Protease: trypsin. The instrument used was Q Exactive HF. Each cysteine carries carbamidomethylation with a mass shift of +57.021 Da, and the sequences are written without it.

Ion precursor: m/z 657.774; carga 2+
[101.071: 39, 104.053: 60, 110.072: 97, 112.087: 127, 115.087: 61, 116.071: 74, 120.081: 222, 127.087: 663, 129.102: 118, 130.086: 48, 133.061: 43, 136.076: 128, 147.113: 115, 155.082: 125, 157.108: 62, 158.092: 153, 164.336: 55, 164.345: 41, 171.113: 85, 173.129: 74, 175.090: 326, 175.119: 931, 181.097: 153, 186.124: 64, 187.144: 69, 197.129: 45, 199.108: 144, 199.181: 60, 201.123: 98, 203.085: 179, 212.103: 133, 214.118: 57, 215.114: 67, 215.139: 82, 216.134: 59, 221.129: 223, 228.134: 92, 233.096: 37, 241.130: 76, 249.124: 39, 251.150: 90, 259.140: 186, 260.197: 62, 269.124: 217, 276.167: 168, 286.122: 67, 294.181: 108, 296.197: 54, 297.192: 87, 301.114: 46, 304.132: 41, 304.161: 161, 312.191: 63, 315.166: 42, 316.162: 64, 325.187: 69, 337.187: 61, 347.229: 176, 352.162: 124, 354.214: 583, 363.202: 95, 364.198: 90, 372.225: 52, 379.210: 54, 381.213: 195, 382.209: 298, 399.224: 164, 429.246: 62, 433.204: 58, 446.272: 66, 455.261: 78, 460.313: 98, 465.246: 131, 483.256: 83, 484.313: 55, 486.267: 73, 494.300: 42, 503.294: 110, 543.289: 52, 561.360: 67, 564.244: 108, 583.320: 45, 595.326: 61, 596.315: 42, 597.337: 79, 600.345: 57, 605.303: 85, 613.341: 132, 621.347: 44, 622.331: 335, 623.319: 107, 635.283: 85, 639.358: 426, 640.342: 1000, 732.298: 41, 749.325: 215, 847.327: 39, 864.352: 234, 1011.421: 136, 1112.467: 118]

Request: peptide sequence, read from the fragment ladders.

Precursor at m/z 657.774 and 2+, hence neutral mass 1313.533 Da.

Take water plus a proton (19.018) as the start and read the y series from the C-terminus:
y1 175.119: +156.101 = R
y2 304.161: +129.042 = E
y3 433.204: +129.043 = E
y4 564.244: +131.040 = M
y5 635.283: +71.039 = A
y6 749.325: +114.042 = N
y7 864.352: +115.027 = D
y8 1011.421: +147.069 = F
y9 1112.467: +101.046 = T
The last y ion falls 202.07 short of MH+, which corresponds to a mass that would fit A + M, or D + S

Stepping through the b ions from the N-terminus, beginning from a proton (1.007):
b2 203.085: +202.078 = a mass that would fit A + M, or D + S, or T + T
b3 304.132: +101.047 = T

From these steps alone: <202.078>TFDNAMEER.

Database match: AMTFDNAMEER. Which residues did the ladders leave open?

The gap of 202.078 is AM, calculated 202.078.
Total: 1313.538 Da calculated, 1313.533 Da from the precursor.

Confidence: confident, 99%
Peaks accounted for: 104.053 immonium M, 112.087 immonium R-NH3, 120.081 immonium F, 157.108 y1-H2O, 158.092 y1-NH3, 175.090 a2, 175.119 y1, 203.085 b2, 286.122 b3-H2O, 301.114 internal-DNA, 304.132 b3, 304.161 y2, 433.204 y3, 564.244 y4, 635.283 y5, 732.298 y6-NH3, 749.325 y6, 847.327 y7-NH3, 864.352 y7, 1011.421 y8, 1112.467 y9